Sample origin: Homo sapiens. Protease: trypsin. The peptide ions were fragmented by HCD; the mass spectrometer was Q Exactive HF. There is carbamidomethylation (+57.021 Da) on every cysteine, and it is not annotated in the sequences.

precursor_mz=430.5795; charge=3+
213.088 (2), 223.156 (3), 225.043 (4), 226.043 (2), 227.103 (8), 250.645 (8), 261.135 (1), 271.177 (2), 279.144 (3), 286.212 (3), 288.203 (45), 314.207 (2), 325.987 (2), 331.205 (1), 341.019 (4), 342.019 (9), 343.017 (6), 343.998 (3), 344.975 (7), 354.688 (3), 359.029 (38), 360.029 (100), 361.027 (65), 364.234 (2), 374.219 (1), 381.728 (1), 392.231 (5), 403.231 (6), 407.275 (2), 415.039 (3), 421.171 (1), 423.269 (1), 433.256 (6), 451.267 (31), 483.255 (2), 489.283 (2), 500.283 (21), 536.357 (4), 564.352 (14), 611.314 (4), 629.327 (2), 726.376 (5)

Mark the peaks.
y2+ +LR: 288.203
y3+ +D: 403.231
y4+ +P: 500.283
y4++: 250.645
y5+ +E: 629.327
y6+ +P: 726.376
b2+ +K(lac)I: 314.207
b3+ +H: 451.267
b4+ +I: 564.352
b5++ +P: 331.205
y2-NH3+: 271.177
y4-NH3+: 483.255
y5-H2O+: 611.314
y6-H2O++: 354.688
b3-H2O+: 433.256
a2+: 286.212
a3+: 423.269
a4+: 536.357
int IHI: 364.234

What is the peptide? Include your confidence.
K(lac)IHIPEPDLR
Conf.: very likely, 90%